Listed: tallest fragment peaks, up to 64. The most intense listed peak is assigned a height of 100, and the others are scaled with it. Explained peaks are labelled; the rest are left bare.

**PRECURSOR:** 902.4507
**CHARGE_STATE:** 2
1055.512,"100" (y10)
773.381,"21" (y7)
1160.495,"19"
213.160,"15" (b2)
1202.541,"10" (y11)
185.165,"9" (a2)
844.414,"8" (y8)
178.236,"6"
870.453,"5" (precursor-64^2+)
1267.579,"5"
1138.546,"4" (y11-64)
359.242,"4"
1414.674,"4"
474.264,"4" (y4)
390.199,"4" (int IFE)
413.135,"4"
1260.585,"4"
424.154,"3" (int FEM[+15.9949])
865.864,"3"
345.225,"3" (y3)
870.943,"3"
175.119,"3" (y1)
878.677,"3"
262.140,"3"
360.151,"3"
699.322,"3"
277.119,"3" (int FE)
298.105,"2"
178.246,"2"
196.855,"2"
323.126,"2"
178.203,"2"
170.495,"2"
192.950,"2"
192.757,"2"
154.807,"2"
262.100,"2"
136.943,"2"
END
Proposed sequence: VLIFEM[+15.9949]PNAPSDEAVR, probability 0.99
Mods: oxidation on M6
Elemental formula: C79H126N20O26S
Explained intensity: 69%
Cleavages seen: 8 of 15
Neutral mass: 1802.887 Da

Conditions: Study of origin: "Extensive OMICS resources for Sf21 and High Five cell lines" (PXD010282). Species in the dataset: Spodoptera frugiperda and Trichoplusia ni. Recorded for this sample: strain: High Five; material: cells; extract: tryptic peptides, high pH reversed-phase prefractionated; method: MaxQuant Andromeda peak list, HCD FTMS. Proteins were proteolysed with trypsin. Charge deconvolution was applied to those fragments whose charge was readable.